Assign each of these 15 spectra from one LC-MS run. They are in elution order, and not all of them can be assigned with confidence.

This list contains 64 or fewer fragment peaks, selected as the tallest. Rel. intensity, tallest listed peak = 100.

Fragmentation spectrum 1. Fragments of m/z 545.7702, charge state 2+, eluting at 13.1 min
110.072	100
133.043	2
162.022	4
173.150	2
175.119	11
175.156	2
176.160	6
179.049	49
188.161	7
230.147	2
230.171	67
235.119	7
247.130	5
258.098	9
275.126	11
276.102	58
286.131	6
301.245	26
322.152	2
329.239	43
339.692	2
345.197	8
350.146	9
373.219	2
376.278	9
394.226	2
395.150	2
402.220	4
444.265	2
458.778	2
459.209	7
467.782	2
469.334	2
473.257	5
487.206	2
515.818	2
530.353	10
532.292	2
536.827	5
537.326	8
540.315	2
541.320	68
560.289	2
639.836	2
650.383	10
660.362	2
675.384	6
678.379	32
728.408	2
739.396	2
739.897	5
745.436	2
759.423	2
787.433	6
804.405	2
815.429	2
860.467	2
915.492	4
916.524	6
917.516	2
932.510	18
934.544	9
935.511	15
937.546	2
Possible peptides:
* [TMT6plex]-VPDHHPC[Carbamidomethyl]: 0.95
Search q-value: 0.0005
Measured neutral mass: 1089.526 Da
Residues the ladder does not order: P2-D3
Marked peaks: imm(H) at 110.072, b3 at 541.320, whole tag at 230.171, y2 at 276.102, y1 at 179.049, b1 at 329.239, b4 at 678.379, a1 at 301.245, internal-HH at 275.126, a4 at 650.383, internal-PDH at 350.146, internal-HP at 235.119, internal-HH-CO at 247.130, internal-PDHH at 487.206, imm(C(cam)) at 133.043, b4-H2O at 660.362, y3-H2O at 395.150, b4++ at 339.692

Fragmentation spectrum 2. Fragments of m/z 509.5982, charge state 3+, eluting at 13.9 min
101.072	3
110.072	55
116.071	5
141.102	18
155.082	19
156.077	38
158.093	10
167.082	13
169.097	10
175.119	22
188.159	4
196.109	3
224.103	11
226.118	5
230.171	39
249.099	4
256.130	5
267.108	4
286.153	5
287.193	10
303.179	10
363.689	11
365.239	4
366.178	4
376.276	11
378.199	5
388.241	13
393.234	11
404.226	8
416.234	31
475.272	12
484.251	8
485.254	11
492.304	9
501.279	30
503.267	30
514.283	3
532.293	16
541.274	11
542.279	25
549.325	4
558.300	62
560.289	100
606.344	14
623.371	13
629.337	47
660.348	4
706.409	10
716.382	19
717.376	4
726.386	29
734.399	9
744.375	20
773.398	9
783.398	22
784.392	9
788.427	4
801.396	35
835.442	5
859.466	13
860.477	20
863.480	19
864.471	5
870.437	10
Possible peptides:
* [TMT6plex]-GESGPSGPAGPTGAR: 0.99
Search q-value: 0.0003
Measured neutral mass: 1525.773 Da
Residues the ladder does not order: G13-A14
Marked peaks: b4 at 560.289, y6 at 558.300, y7 at 629.337, whole tag at 230.171, b7 at 801.396, b2 at 416.234, y5 at 501.279, b3 at 503.267, y8 at 726.386, b4-H2O at 542.279, y1 at 175.119, b6 at 744.375, internal-GP at 155.082, a6 at 716.382, internal-PA-CO at 141.102, a4 at 532.293, a2 at 388.241, a3 at 475.272, b3-H2O at 485.254, y6-NH3 at 541.274, b1 at 287.193, y3 at 303.179, y10 at 870.437, internal-PA at 169.097, y1-NH3 at 158.093, a7 at 773.398, y4 at 404.226, y11++ at 484.251, internal-GPT at 256.130, internal-GPA at 226.118, y3-NH3 at 286.153

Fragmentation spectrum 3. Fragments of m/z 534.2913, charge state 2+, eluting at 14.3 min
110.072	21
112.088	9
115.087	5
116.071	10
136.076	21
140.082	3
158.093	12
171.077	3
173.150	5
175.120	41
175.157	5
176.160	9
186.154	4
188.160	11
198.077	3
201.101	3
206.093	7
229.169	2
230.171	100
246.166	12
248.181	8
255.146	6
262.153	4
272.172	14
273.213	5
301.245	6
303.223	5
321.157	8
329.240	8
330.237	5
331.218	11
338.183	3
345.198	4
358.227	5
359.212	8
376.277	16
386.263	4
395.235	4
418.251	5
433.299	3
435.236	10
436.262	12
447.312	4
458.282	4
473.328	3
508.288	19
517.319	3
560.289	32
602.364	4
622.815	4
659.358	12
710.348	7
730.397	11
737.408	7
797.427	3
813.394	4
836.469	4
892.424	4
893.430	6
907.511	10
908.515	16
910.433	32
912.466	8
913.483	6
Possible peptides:
* [TMT6plex]-QSDVAYR: 0.98
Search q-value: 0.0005
Measured neutral mass: 1066.568 Da
Residues the ladder does not order: S2-D3
Marked peaks: whole tag at 230.171, y1 at 175.120, b3 at 560.289, imm(Y) at 136.076, y4 at 508.288, b4 at 659.358, y1-NH3 at 158.093, b5 at 730.397, imm(R-NH3) at 112.088, y2-NH3 at 321.157, y6 at 710.348, b1 at 358.227, a1 at 330.237, y2 at 338.183

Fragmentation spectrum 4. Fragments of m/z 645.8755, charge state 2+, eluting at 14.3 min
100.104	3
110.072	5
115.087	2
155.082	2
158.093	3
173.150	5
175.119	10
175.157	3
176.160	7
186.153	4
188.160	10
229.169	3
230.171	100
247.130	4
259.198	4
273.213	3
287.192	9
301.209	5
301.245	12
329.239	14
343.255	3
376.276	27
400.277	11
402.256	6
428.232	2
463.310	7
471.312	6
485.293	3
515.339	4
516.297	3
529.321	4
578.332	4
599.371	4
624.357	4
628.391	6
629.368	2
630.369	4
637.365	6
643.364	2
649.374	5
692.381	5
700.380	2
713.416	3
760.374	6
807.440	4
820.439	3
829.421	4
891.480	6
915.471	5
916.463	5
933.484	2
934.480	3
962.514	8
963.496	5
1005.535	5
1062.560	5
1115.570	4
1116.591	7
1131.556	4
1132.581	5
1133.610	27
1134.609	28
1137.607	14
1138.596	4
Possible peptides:
* [TMT6plex]-VAAQNSDK[TMT6plex]: 0.99
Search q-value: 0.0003
Measured neutral mass: 1289.736 Da
Residues the ladder does not order: S6-D7
Marked peaks: whole tag at 230.171, y1 at 376.276, b1 at 329.239, a1 at 301.245, b2 at 400.277, y7 at 962.514, p-NH3++ at 637.365, b3 at 471.312, y6 at 891.480, b7 at 915.471, y4 at 692.381, y3 at 578.332, b4 at 599.371, y5 at 820.439, b5 at 713.416

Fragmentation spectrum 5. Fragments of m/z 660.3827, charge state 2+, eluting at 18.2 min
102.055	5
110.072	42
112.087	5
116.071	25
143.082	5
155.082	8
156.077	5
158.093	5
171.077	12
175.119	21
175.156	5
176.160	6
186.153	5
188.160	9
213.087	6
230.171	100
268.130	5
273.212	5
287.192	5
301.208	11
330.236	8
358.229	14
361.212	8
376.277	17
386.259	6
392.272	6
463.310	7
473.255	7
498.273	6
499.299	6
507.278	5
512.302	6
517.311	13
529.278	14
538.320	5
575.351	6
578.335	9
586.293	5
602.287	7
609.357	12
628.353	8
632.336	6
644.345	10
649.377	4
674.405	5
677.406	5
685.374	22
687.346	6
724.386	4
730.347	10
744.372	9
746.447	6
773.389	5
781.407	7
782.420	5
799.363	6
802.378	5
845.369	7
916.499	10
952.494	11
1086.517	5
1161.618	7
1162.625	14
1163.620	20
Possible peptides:
* [TMT6plex]-QQEEISK[TMT6plex]: 0.90
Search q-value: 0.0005
Measured neutral mass: 1318.751 Da
Residues the ladder does not order: Q2-E4
Marked peaks: whole tag at 230.171, y1 at 376.277, b1 at 358.229, b4 at 744.372, a1 at 330.236, y2 at 463.310, y6-NH3++ at 473.255, imm(E) at 102.055

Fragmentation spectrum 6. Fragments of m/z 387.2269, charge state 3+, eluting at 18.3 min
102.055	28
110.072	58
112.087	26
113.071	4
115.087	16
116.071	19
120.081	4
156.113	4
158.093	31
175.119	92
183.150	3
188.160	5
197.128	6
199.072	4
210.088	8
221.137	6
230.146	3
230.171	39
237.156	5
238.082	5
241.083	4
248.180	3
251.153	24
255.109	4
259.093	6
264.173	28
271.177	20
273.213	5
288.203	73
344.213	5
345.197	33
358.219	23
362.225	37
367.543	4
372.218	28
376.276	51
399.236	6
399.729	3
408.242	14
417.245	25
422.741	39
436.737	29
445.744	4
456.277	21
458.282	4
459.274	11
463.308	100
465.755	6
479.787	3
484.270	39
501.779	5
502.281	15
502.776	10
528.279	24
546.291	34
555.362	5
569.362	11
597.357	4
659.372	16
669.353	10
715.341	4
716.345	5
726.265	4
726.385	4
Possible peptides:
* [TMT6plex]-DRIEEIR: 0.70
* [TMT6plex]-DRLEELR: 0.30
I/L variants: identical fragment masses.
Measured neutral mass: 1158.659 Da
Marked peaks for the first candidate: y1 at 175.119, y2 at 288.203, whole tag at 230.171, b2-NH3 at 484.270, y4 at 546.291, b1 at 345.197, y1-NH3 at 158.093, b5++ at 436.737, b4++ at 372.218, imm(E) at 102.055, imm(R-NH3) at 112.087, y3 at 417.245, y4-H2O at 528.279, b2++ at 251.153, y2-NH3 at 271.177, y5 at 659.372, y6++ at 408.242, internal-EE at 259.093, y3-H2O at 399.236, b3-NH3 at 597.357, internal-EE-H2O at 241.083, y6-NH3++ at 399.729

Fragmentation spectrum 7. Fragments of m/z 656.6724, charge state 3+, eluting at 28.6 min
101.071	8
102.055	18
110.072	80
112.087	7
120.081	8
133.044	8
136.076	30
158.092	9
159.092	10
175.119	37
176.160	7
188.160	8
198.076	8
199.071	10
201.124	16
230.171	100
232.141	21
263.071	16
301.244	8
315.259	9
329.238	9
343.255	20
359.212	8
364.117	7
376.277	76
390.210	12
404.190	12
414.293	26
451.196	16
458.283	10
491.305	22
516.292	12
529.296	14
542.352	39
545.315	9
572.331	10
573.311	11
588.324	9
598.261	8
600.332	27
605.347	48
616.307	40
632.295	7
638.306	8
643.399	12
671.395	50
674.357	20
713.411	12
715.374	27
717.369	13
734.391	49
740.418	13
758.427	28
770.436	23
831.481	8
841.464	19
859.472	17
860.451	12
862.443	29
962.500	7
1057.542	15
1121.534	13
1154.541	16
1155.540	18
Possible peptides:
* [TMT6plex]-LAQESTM[Oxidation]DIENDK[TMT6plex]: 0.99
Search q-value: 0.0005
Measured neutral mass: 1966.995 Da
Residues the ladder does not order: none
Marked peaks: whole tag at 230.171, y1 at 376.277, b4 at 671.395, y4 at 734.391, y3 at 605.347, b3 at 542.352, b5 at 758.427, b2 at 414.293, y2 at 491.305, b1 at 343.255, b6-H2O at 841.464, imm(E) at 102.055, b6 at 859.472, b8-CH4SO at 1057.542, b8 at 1121.534, b5-H2O at 740.418, y4-NH3 at 717.369, a4 at 643.399, y3-NH3 at 588.324, a1 at 315.259, imm(Q) at 101.071, a6 at 831.481, internal-TM[Oxidation]D at 364.117, y6 at 962.500

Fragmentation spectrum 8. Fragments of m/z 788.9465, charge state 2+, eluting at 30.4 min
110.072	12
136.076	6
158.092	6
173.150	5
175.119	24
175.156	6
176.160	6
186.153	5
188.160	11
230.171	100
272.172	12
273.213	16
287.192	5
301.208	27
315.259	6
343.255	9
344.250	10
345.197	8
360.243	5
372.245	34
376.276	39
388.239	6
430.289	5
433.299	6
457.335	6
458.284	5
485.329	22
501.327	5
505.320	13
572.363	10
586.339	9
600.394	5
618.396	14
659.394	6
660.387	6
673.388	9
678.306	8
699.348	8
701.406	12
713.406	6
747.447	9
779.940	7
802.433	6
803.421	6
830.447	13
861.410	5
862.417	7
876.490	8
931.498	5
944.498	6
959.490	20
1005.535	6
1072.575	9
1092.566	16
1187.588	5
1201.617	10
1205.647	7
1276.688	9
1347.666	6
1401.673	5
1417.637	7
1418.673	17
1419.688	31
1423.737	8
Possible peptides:
* [TMT6plex]-AALSEEELEK[TMT6plex]: 0.99
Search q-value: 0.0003
Measured neutral mass: 1575.878 Da
Residues the ladder does not order: none
Marked peaks: whole tag at 230.171, y1 at 376.276, b2 at 372.245, b1 at 301.208, b3 at 485.329, b7 at 959.490, y7 at 1092.566, a1 at 273.213, y2 at 505.320, b6 at 830.447, b5 at 701.406, a2 at 344.250, b4 at 572.363, b9 at 1201.617, y4 at 747.447, b8 at 1072.575, y9 at 1276.688, y5 at 876.490, y8 at 1205.647, p-H2O++ at 779.940, y6 at 1005.535, a3 at 457.335, y3-H2O at 600.394, a7 at 931.498

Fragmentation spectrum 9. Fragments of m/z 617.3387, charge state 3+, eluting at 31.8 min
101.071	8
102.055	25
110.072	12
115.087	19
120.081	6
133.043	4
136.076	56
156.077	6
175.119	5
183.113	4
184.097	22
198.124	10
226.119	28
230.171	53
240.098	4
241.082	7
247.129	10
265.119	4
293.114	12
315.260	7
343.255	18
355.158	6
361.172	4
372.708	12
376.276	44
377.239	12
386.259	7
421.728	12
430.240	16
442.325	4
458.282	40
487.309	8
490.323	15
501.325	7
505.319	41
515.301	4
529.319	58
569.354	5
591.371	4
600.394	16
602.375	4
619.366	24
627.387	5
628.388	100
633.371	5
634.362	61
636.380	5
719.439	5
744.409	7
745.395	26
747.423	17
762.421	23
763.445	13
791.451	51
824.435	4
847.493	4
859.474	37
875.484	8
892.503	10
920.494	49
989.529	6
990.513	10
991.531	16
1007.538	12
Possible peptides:
* [TMT6plex]-IDAVYEAPQEEK[TMT6plex]: 0.99
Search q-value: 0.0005
Measured neutral mass: 1848.994 Da
Residues the ladder does not order: none
Marked peaks: b4 at 628.388, y3 at 634.362, b3 at 529.319, imm(Y) at 136.076, whole tag at 230.171, b5 at 791.451, b6 at 920.494, y1 at 376.276, y2 at 505.319, b2 at 458.282, y5 at 859.474, internal-PQ at 226.119, y4-NH3 at 745.395, imm(E) at 102.055, y4 at 762.421, b1 at 343.255, y5++ at 430.240, a4 at 600.394, b7 at 991.531, y5-NH3++ at 421.728, y4-H2O++ at 372.708, internal-YE at 293.114, a6 at 892.503, internal-PQ-CO at 198.124, imm(Q) at 101.071, y2-H2O at 487.309, a1 at 315.260, y4-H2O at 744.409, a3 at 501.325, internal-YE-CO at 265.119

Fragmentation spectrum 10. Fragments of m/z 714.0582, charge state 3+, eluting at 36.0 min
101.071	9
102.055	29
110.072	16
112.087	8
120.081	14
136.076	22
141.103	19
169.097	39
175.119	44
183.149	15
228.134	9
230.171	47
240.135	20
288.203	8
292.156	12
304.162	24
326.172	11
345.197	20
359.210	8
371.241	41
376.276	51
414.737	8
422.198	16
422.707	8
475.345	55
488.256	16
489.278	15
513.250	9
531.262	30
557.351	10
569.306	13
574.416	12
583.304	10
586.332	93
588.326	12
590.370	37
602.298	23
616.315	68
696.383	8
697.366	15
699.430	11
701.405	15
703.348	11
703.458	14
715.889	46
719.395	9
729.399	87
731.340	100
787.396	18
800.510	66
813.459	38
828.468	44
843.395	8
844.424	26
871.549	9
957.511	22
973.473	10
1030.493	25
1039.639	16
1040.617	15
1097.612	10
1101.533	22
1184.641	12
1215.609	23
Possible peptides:
* [TMT6plex]-DADAEIEGAPAAPLDVK[TMT6plex]: 0.99
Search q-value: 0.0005
Measured neutral mass: 2139.153 Da
Residues the ladder does not order: A2-D3, P10-A11
Marked peaks: b5 at 731.340, y5 at 800.510, y2 at 475.345, y1 at 376.276, whole tag at 230.171, y3 at 590.370, b3 at 531.262, imm(E) at 102.055, b6 at 844.424, b8 at 1030.493, b4 at 602.298, b9 at 1101.533, internal-APA at 240.135, b1 at 345.197, y8 at 1039.639, y4 at 703.458, internal-PLD at 326.172, a5 at 703.348, b7 at 973.473, y6 at 871.549, b3-H2O at 513.250

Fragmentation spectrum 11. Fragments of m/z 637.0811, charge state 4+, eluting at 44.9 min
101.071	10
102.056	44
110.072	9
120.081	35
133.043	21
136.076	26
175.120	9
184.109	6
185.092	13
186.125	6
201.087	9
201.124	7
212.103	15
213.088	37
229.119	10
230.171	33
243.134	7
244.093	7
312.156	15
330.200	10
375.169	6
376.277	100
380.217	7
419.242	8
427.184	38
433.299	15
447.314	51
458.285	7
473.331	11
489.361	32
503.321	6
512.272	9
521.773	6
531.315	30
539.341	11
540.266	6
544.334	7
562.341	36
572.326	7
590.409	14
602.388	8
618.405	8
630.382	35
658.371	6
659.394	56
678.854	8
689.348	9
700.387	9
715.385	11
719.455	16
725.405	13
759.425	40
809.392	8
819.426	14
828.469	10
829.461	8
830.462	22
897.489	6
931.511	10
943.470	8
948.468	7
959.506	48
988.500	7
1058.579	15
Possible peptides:
* [TMT6plex]-GPFVEAEVPDVDLEC[Carbamidomethyl]PDAK[TMT6plex]: 0.99
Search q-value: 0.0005
Measured neutral mass: 2544.295 Da
Residues the ladder does not order: G1-F3, P9-L13
Marked peaks: y1 at 376.277, y4 at 659.394, y2 at 447.314, b7 at 959.506, imm(E) at 102.056, b5 at 759.425, internal-PDVD at 427.184, internal-PD at 213.088, y3 at 562.341, b4 at 630.382, imm(F) at 120.081, whole tag at 230.171, b3 at 531.315, b6 at 830.462, imm(C(cam)) at 133.043, b8 at 1058.579, internal-VPD at 312.156, y5 at 819.426, internal-PD-CO at 185.092, a7 at 931.511, y4++ at 330.200, internal-VE at 229.119, internal-EA at 201.087, a4 at 602.388, internal-VE-CO at 201.124, y6 at 948.468, y3-H2O at 544.334, internal-LE at 243.134, a3 at 503.321, internal-PDVDL at 540.266

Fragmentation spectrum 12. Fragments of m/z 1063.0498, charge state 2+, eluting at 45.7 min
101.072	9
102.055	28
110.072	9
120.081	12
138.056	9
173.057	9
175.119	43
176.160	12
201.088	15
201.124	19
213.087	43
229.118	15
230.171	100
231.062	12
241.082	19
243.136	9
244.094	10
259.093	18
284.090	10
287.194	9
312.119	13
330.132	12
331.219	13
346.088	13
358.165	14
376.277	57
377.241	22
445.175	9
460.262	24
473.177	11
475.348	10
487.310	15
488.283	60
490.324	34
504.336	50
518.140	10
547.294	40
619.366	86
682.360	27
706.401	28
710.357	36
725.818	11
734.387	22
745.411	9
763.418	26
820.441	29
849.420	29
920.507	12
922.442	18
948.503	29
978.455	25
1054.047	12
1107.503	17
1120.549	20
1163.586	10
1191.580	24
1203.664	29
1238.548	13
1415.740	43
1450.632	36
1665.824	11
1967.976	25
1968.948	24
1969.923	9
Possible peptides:
* [TMT6plex]-TESYPDSSTLVIDIAER: 0.90
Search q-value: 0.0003
Measured neutral mass: 2124.085 Da
Residues the ladder does not order: P5-D6, S7-D13, I14-E16
Marked peaks: whole tag at 230.171, y4 at 488.283, y13 at 1415.740, y1 at 175.119, b3 at 547.294, b4 at 710.357, y11 at 1203.664, imm(E) at 102.055, a4 at 682.360, b2 at 460.262, b6 at 922.442, b1 at 331.219, p-H2O++ at 1054.047, y15 at 1665.824

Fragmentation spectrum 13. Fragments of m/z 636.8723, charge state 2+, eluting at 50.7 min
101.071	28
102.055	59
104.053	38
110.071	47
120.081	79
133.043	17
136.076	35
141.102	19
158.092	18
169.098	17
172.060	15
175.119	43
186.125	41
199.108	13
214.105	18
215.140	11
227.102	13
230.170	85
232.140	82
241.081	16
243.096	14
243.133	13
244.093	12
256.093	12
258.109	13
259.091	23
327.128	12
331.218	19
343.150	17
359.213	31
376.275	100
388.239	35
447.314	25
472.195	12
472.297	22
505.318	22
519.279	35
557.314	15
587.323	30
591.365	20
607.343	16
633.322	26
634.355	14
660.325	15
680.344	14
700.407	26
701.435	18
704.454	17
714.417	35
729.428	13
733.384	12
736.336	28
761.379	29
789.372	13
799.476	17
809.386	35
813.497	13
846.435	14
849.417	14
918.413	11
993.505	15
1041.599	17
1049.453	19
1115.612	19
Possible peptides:
* [TMT6plex]-EILEVLDGR: 0.99
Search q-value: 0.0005
Measured neutral mass: 1271.730 Da
Residues the ladder does not order: L3-E4, L6-D7
Marked peaks: whole tag at 230.170, y2 at 232.140, imm(E) at 102.055, y1 at 175.119, b4 at 714.417, b1 at 359.213, b2 at 472.297, a1 at 331.218, y1-NH3 at 158.092, b7 at 1041.599, b5 at 813.497

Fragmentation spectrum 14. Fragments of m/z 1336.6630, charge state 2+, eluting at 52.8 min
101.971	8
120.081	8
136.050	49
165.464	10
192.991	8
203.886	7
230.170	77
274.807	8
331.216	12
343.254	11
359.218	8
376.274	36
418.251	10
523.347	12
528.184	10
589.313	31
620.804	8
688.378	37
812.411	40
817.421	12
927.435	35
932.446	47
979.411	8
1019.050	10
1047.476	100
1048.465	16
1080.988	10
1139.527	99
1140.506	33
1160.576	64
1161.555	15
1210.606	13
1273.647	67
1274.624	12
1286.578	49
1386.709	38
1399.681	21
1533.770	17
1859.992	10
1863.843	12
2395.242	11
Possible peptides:
* [TMT6plex]-TSGNVEDDLIIFPDDC[Carbamidomethyl]EFK[TMT6plex]: 0.99
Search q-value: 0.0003
Measured neutral mass: 2671.311 Da
Residues the ladder does not order: G3-N4, P13-D14, C16-E17
Marked peaks: b8 at 1047.476, y7 at 1139.527, whole tag at 230.170, b10 at 1273.647, b9 at 1160.576, y8 at 1286.578, b7 at 932.446, y4 at 812.411, b11 at 1386.709, b5 at 688.378, y1 at 376.274, y5 at 927.435, b4 at 589.313, y9 at 1399.681, b12 at 1533.770, y2 at 523.347, b6 at 817.421, b1 at 331.216, b2 at 418.251, imm(F) at 120.081

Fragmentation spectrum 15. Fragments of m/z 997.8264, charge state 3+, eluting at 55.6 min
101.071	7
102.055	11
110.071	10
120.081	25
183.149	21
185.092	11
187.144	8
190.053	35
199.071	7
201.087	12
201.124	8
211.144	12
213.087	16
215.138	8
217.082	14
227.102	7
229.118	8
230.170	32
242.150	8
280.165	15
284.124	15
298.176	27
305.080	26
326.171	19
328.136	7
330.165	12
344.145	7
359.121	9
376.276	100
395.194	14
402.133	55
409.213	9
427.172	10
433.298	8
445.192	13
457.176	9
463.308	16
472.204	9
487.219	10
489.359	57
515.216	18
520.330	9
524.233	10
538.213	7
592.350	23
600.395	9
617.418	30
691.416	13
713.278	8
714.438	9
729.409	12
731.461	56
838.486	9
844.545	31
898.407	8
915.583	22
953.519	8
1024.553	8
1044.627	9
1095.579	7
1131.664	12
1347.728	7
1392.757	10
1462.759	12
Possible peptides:
* [Acetyl]-M[Oxidation]DPLSELQDDLTLDDTSEALNQLK[TMT6plex]: 0.99
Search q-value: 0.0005
Measured neutral mass: 2990.457 Da
Residues the ladder does not order: S5-L13, D15-T16
Marked peaks: y1 at 376.276, y2 at 489.359, y4 at 731.461, b3 at 402.133, b1 at 190.053, whole tag at 230.170, y5 at 844.545, y3 at 617.418, internal-PLS at 298.176, b2 at 305.080, y6 at 915.583, internal-PL-CO at 183.149, internal-DPL at 326.171, b4 at 515.216, internal-DP at 213.087, internal-PLS-H2O at 280.165, internal-SE at 217.082, internal-DDLT at 445.192, y11 at 1462.759, internal-PL at 211.144, internal-EA at 201.087, internal-LSE at 330.165, y8 at 1131.664, internal-DP-CO at 185.092, imm(E) at 102.055, a4 at 487.219, y4-NH3 at 714.438, y7 at 1044.627, internal-LQDD at 472.204, internal-QDD at 359.121, y3-NH3 at 600.395, internal-LT at 215.138, internal-LS at 201.124, b6-H2O at 713.278, internal-DL at 229.118, internal-LQ at 242.150, internal-LT-CO at 187.144, internal-SE-H2O at 199.071, y10 at 1347.728, imm(Q) at 101.071, internal-DDL at 344.145

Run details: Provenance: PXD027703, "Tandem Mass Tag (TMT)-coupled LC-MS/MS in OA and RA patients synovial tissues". Derived from Homo sapiens. Sample details: run type: fraction series; material: synovial tissue; mixed groups: rheumatoid arthritis pools and osteoarthritis pools; extract: high pH reversed-phase peptide fraction. The digesting enzyme was trypsin. Instrument: Q Exactive; fragmentation: HCD.